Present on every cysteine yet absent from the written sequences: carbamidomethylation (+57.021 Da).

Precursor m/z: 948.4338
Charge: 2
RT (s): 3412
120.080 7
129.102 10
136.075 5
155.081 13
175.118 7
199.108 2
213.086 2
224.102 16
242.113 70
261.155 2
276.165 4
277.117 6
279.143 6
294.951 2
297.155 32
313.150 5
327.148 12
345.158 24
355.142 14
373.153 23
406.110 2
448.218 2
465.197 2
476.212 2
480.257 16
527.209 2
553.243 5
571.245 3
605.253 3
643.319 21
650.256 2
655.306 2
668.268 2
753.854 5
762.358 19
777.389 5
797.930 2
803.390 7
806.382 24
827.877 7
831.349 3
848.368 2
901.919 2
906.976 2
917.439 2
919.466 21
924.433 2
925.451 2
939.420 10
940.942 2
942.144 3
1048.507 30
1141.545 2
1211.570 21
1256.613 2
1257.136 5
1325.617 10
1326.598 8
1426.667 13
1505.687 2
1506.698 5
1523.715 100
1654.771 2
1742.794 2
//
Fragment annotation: 175.12 y1; 276.17 y2; 480.26 y4; 643.32 y5; 806.38 y6; 919.47 y7; 1048.51 y8; 1211.57 y9; 1325.62 y10; 1426.67 y11; 1523.72 y12; 762.36 y12++; 827.88 y13++; 155.08 b2; 242.11 b3; 373.15 b4; 848.37 b8; 1506.70 y12-NH3; 753.85 y12-NH3++; 224.10 b3-H2O; 355.14 b4-H2O; 553.24 b6-H2O; 668.27 b7-NH3; 345.16 a4; 939.42 precursor-H2O++; 199.11 internal PT; 313.15 internal PTN; 476.21 internal PTNY; 605.25 internal PTNYE; 120.08 imm. F; 136.08 imm. Y
Ranked matches:
  PGSMPTNYELYYGFTR: 0.99
Formula: C87H122N20O26S; Mass error: -1.5 ppm; Intensity explained: 78%; Observed mass: 1894.853 Da

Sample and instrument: Source species: Homo sapiens. The digest was prepared with trypsin. Tandem mass spectra were obtained by HCD.